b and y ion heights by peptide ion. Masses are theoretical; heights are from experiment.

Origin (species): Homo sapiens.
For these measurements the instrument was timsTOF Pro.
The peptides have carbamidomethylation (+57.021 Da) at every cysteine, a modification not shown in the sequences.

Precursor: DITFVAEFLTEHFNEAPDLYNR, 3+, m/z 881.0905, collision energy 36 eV
330.166 98 b3
477.234 100 b4
565.309 62 y4
576.303 60 b5
647.340 55 b6
702.346 41 b12++
776.383 44 b7
777.389 57 y6
803.368 99 y13++
848.426 36 y7
859.910 95 y14++
933.444 57 y15++
977.469 79 y8
997.966 42 y16++
1033.484 70 y17++
1083.019 52 y18++
1137.583 31 b10
1156.553 30 y19++
1207.077 52 y20++

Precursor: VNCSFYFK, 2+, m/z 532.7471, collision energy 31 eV
294.181 92 y2
457.245 69 y3
604.313 41 y4
691.345 66 y5
851.376 62 y6
965.419 100 y7

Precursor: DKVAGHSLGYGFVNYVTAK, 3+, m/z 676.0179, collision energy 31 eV
319.198 74 y3
343.198 58 b3
397.724 64 y7++
418.266 34 y4
433.230 92 b9++
471.256 79 b5
471.258 78 y8++
514.762 77 b10++
543.272 96 b11++
581.301 92 y10++
581.329 45 y5
608.315 59 b6
609.811 74 y11++
616.807 98 b12++
695.347 50 b7
695.372 99 y6
723.362 62 b14++
794.441 59 y7
806.910 71 y15++
808.431 38 b8
865.453 48 b9
891.962 100 y17++
941.509 42 y8
998.531 41 y9
1028.516 14 b10
1085.537 65 b11
1161.594 79 y10
1218.615 25 y11
1232.606 8 b12
1331.674 65 b13
1331.699 7 y12
1418.731 53 y13

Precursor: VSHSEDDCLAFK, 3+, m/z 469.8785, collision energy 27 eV
294.181 50 y2
324.167 20 b3
365.218 37 y3
385.651 46 b7++
411.199 65 b4
465.667 30 b8++
478.302 100 y4
540.241 56 b5
611.264 18 y10++
638.333 43 y5
654.780 27 y11++
655.268 36 b6
753.360 22 y6
770.295 92 b7
868.387 20 y7
930.326 47 b8
997.430 36 y8
1043.410 3 b9
1084.462 40 y9
1114.447 15 b10